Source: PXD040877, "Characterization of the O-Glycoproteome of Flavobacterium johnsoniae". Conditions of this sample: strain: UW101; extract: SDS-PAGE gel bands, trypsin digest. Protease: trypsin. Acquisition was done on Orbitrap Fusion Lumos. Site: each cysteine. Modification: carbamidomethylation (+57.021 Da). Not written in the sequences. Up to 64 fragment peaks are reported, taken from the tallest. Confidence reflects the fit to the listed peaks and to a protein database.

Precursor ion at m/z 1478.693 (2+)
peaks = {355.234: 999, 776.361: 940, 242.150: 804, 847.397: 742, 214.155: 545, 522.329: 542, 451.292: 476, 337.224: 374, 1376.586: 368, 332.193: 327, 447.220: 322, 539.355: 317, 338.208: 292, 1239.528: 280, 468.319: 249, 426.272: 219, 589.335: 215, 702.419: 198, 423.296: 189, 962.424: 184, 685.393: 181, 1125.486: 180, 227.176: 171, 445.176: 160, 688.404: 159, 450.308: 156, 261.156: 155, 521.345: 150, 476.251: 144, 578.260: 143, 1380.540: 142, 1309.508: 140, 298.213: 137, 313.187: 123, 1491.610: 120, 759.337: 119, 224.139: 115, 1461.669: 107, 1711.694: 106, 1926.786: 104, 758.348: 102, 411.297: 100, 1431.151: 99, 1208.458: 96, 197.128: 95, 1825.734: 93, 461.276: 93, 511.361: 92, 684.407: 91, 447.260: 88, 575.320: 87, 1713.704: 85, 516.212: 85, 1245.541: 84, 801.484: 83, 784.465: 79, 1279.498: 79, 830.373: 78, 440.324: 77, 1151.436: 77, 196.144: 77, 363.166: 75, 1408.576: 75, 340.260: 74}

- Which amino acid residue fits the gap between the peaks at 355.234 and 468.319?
  The residue matching the gap of 113.085 is leucine or isoleucine (L/I), residue mass 113.084.

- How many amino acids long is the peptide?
  The peptide is 27 residues long.

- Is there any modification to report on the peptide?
  No, nothing to report.

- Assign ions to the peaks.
  214.16 -> a2 | 224.14 -> b2-18 | 227.18 -> int. IL | 242.15 -> b2 | 261.16 -> y2 | 298.21 -> int. LIA | 332.19 -> y3 | 337.22 -> b3-18 | 338.21 -> b3-17 | 340.26 -> int. ILI | 355.23 -> b3 | 411.30 -> int. ILIA | 440.32 -> a4 | 445.18 -> int. PTMD | 447.22 -> y4 | 447.26 -> int. IAYV | 450.31 -> b4-18 | 451.29 -> b4-17 | 461.28 -> int. LIAY | 468.32 -> b4 | 511.36 -> a5 | 516.21 -> int. PTMDA | 521.35 -> b5-18 | 522.33 -> b5-17 | 539.36 -> b5 | 578.26 -> y5 | 684.41 -> b6-18 | 685.39 -> b6-17 | 702.42 -> b6 | 758.35 -> y7-18 | 759.34 -> y7-17 | 776.36 -> y7 | 784.47 -> b7-17 | 801.48 -> b7 | 830.37 -> y8-17 | 847.40 -> y8 | 962.42 -> y9 | 1125.49 -> y10 | 1239.53 -> y11 | 1376.59 -> y12 | 1491.61 -> y13 | 1711.69 -> y15 | 1825.73 -> y16 | 1926.79 -> y17

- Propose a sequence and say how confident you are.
  * QILIAYVTGATNGYDHNYDAPTMDANK	99%

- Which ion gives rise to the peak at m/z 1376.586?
  m/z 1376.586 represents y12, namely the last 12 residues (HNYDAPTMDANK), charge 1+.

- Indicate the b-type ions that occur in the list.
  b2, b3, b4, b5, b6 and b7.